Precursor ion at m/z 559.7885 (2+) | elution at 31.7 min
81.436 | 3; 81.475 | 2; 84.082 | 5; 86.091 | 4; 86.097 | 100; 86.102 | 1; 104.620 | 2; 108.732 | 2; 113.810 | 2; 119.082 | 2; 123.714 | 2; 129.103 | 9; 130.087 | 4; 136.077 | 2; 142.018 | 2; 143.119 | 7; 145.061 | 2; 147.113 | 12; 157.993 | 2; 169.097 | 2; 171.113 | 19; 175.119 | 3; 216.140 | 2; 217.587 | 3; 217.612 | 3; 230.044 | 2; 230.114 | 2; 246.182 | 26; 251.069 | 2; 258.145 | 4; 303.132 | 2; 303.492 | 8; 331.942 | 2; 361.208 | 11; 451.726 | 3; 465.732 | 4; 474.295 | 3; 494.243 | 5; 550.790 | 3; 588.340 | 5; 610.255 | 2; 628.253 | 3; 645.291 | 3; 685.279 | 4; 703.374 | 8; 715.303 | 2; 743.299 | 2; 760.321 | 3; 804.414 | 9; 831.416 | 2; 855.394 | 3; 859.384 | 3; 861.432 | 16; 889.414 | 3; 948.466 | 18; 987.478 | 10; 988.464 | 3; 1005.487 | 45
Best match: IGSGTDNIDVK
Confidence in the match: 99%
Lower-ranked matches: -
Molecular formula: C46H79N13O19; Monoisotopic mass: 1117.5615 Da; Matched intensity: 81%; Cleavages seen: 10 of 10; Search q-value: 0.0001; From protein: C-terminal-binding protein (CtBP, O46036); Residues: 98-108; Measured neutral mass: 1117.562 Da; Residues the ladder does not order: none
Fragment assignments: 147.113: y1+; 246.182: y2+; 361.208: y3+; 474.295: y4+; 588.340: y5+; 703.374: y6+; 804.414: y7+; 861.432: y8+; 948.466: y9+; 1005.487: y10+; 171.113: b2+; 258.145: b3+; 645.291: b7+; 129.103: y1-H2O+; 130.087: y1-NH3+; 465.732: y9-H2O++; 987.478: y10-H2O+; 988.464: y10-NH3+; 494.243: y10-H2O++; 628.253: b7-NH3+; 855.394: b9-H2O+; 143.119: a2+; 550.790: p-H2O++; 145.061: GS internal; 303.132: GSGT internal; 84.082: imm. K-NH3; 86.097: imm. L/I

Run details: Sample species: Drosophila melanogaster. Recorded for this sample: material: cultured cells; medium: Schneider's Drosophila medium; time: 48 h. Digestion was done with trypsin. Run on Q Exactive HF, fragmented with HCD.